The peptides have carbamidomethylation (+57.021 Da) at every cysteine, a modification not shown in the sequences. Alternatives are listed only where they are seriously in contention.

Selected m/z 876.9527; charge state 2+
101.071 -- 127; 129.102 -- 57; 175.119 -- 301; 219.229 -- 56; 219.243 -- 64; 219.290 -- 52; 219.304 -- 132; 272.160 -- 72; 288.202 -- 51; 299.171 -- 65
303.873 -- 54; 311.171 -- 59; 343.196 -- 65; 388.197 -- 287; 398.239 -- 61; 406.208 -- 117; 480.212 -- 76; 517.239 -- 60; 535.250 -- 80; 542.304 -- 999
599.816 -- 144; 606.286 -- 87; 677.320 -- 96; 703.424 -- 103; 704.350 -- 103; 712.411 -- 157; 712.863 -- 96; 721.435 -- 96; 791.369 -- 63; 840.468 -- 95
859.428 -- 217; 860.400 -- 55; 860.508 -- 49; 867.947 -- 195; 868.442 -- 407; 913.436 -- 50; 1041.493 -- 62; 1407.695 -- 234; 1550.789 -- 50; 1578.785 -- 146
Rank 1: ISQPEDSRQPNNVIR
Certainty: almost certain, 99%
Lower-ranked matches: -
Modifications: none
Elemental formula: C72H121N25O26
Monoisotopic mass: 1751.8915 Da
Share of listed intensity explained: 61%
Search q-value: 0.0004
From protein: SUZ RNA-binding domain-containing (SZRD1, Q7Z422)
Taxon: Homo sapiens
Precursor neutral mass: 1751.891 Da
Fragment annotation:
542.304	y9++
868.442	parent-NH3++
175.119	y1
1407.695	y12-NH3
867.947	parent-H2O++
712.411	y6
1578.785	b14
599.816	y10++
101.071	imm Q
704.350	y12-NH3++
712.863	y12++
840.468	y7
1041.493	b9
311.171	b3-H2O
288.202	y2
913.436	b8
1550.789	a14

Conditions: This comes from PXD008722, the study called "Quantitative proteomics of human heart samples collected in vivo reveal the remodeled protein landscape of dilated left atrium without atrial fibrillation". Source organism: Homo sapiens. The sample: material: right atrium biopsy; clinical group: mitral valve regurgitation; fraction: 9. Protein cleavage by trypsin. Mass spectrometer Q Exactive, fragmentation HCD.